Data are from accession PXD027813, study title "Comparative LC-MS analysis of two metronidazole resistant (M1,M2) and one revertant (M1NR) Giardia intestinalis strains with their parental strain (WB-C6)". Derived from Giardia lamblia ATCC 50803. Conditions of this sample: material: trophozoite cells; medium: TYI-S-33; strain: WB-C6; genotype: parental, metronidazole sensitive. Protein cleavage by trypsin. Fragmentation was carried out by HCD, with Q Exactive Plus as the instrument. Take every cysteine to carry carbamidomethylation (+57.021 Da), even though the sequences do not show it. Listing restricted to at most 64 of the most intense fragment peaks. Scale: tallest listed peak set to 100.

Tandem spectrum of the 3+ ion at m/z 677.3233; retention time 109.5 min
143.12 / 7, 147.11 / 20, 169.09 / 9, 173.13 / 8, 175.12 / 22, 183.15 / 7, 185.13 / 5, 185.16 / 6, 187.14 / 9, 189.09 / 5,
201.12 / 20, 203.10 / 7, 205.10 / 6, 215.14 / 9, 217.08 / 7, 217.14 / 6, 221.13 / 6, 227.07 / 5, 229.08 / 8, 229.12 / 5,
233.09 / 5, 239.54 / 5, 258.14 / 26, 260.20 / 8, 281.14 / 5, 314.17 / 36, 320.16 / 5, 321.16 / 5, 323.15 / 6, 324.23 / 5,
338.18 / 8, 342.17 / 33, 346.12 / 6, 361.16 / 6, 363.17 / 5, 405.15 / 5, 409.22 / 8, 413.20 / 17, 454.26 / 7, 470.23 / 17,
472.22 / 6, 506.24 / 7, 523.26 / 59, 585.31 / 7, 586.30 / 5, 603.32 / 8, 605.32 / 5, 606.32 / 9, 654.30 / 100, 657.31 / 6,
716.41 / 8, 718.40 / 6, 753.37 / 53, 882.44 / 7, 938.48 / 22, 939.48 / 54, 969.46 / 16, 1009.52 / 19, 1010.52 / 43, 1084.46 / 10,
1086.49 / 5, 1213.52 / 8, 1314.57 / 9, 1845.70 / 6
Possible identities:
1. SGLLTMITEDSEVMNAYR - secure, 99%
Mods: none | Calculated monoisotopic mass: 2028.9496 Da | Explained intensity: 50% | Bonds covered: 12 of 17 | Protein match: Phosphoglucomutase (GL50803_0017254, E2RU18) | Residues: 212-229
Peak identities:
* 175.12 = y1
* 187.14 = LT-CO internal
* 189.09 = SE-CO internal
* 201.12 = EV-CO internal
* 205.10 = TM-CO internal
* 215.14 = LT internal
* 217.08 = SE internal
* 229.12 = EV internal
* 233.09 = TM internal
* 258.14 = b3
* 321.16 = y2-NH3
* 338.18 = y2
* 346.12 = TED internal
* 409.22 = y3
* 454.26 = b5-H2O
* 506.24 = y4-NH3
* 523.26 = y4
* 585.31 = b6-H2O
* 603.32 = b6
* 654.30 = y5
* 716.41 = b7
* 753.37 = y6
* 969.46 = y8
* 1084.46 = y9
* 1213.52 = y10
* 1314.57 = y11